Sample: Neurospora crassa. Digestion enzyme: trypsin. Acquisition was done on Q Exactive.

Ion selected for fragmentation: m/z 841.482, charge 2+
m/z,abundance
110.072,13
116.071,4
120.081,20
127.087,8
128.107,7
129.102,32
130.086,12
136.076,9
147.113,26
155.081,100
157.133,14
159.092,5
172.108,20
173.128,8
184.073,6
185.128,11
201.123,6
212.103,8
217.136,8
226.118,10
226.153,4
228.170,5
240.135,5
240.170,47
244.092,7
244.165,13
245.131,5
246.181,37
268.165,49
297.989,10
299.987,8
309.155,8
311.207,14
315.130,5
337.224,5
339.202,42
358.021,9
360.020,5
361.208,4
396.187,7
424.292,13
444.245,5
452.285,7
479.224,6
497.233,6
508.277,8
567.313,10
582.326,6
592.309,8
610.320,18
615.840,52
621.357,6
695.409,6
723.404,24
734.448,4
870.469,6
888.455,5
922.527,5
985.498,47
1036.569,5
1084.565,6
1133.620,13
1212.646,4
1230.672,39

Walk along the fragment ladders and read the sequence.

The neutral mass is 1680.949 Da for the 2+ precursor at m/z 841.482.

Stepping through the y ions from the C-terminus, beginning from water plus a proton (19.018):
y1 147.113: +128.095 = K
y2 246.181: +99.068 = V
y3 361.208: +115.027 = D
y4 508.277: +147.069 = F
y5 621.357: +113.080 = L/I
y6 734.448: +113.091 = L/I
y8 922.527: +188.079 = a gap consistent with G + M, or S + T
y9 1036.569: +114.042 = N
y10 1133.620: +97.051 = P
y11 1230.672: +97.052 = P
Gap from the last y ion to MH+: 451.28 = unidentified residues

b series, reading in from the N-terminus, initial value a proton (1.007):
b2 185.128: +184.121 = a gap consistent with A + L/I
b4 339.202: +154.074 = a gap consistent with G + P
b5 452.285: +113.083 = L/I

These singly charged ions give only part of the sequence: [184.121][154.074]LPPN[188.079]LLFDVK. Read L as L or I.

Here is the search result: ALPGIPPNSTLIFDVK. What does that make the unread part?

184.121: AL, 184.121 by calculation
154.074: PG, 154.074 by calculation
188.079: ST, 188.080 by calculation
Total: 1680.945 Da calculated, 1680.949 Da from the precursor.

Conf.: 0.99
Interpreted peaks: imm F = 120.081, y1-H2O = 129.102, y1-NH3 = 130.086, y1 = 147.113, a2 = 157.133, b2 = 185.128, y2-H2O = 228.170, y2 = 246.181, internal-LPG = 268.165, internal-PPN = 309.155, a4 = 311.207, b4 = 339.202, y3 = 361.208, internal-PPNS = 396.187, a5 = 424.292, b5 = 452.285, internal-PPNST = 497.233, y4 = 508.277, y10++ = 567.313, internal-PPNSTL = 610.320, y11++ = 615.840, y5 = 621.357, y6 = 734.448, y8 = 922.527, y9 = 1036.569, y10 = 1133.620, y11 = 1230.672